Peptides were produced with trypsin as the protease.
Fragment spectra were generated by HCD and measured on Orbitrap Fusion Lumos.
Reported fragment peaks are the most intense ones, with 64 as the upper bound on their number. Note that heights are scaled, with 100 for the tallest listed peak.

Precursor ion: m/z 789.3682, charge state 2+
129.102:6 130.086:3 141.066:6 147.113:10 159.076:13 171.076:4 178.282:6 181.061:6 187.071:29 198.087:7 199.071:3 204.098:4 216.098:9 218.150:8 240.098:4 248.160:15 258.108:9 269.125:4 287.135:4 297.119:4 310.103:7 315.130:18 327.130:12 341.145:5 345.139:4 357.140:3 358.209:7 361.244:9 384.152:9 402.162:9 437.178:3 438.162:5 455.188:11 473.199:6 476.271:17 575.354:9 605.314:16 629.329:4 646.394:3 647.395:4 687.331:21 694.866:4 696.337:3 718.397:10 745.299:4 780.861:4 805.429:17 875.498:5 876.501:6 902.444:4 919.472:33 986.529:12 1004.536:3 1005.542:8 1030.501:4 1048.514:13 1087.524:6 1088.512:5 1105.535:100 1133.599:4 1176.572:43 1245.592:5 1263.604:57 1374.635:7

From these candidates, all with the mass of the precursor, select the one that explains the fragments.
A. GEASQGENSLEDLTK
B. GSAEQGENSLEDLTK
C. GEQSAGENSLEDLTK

GEQSAGENSLEDLTK, listed as C.

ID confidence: 0.99
Labelled peaks:
m/z 1105.535: y10
m/z 1263.604: y12
m/z 1176.572: y11
m/z 919.472: y8
m/z 187.071: b2
m/z 687.331: y13-H2O++
m/z 315.130: b3
m/z 476.271: y4
m/z 805.429: y7
m/z 605.314: y5
m/z 248.160: y2
m/z 159.076: a2
m/z 1048.514: y9
m/z 327.130: internal EQS-H2O
m/z 455.188: b5-H2O
m/z 718.397: y6
m/z 147.113: y1
m/z 258.108: internal EQ
m/z 384.152: b4-H2O
m/z 402.162: b4
m/z 216.098: internal QS
m/z 361.244: y3
m/z 1374.635: y13-NH3
m/z 198.087: internal QS-H2O
m/z 473.199: b5
m/z 129.102: y1-H2O
m/z 1087.524: y10-H2O
m/z 1245.592: y12-H2O
m/z 1088.512: y10-NH3
m/z 297.119: b3-H2O
m/z 287.135: a3
m/z 240.098: internal EQ-H2O
m/z 902.444: y8-NH3
m/z 345.139: internal EQS
m/z 780.861: precursor-NH3++
m/z 1030.501: y9-H2O
m/z 696.337: y13++
m/z 130.086: y1-NH3